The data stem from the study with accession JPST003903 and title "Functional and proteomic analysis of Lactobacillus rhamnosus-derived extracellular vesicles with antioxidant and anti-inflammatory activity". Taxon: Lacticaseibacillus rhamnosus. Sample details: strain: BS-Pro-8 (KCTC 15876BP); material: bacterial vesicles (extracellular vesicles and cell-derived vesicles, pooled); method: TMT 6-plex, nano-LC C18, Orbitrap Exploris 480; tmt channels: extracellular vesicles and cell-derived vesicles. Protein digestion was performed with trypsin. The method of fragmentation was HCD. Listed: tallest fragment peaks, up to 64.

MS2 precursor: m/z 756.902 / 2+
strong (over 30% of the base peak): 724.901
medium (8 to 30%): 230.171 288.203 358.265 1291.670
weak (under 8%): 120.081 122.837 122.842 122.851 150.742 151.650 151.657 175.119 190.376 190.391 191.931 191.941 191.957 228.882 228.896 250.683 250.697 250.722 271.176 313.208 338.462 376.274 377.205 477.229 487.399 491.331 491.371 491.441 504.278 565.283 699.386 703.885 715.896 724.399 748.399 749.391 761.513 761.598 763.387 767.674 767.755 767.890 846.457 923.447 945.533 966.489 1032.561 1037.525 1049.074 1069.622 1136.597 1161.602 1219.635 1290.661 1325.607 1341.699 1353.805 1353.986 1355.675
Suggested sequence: [TMT6plex]-M[Oxidation]VASEFVSELR (90%)
Calculated monoisotopic mass: 1511.7857 Da
Backbone bonds with an ion: 7 of 10
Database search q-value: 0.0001
From protein: Ribonuclease 3 (rnc, A0AAQ2RV53)
Species: Lacticaseibacillus rhamnosus
Observed mass: 1511.789 Da
Stretches of unproven order: S4-E5, F6-V7, S8-E9
Identified fragments: y1 at 175.119; y2 at 288.203; y4 at 504.278; y8 at 966.489; y9 at 1037.525; y10 at 1136.597; b1 at 377.205; b5 at 763.387; y2-17 at 271.176; b5-64 at 699.386; b6-64 at 846.457; b8-64 at 1032.561; b9-64 at 1161.602; parent-64^2 at 724.901; imm F at 120.081; intact tag at 230.171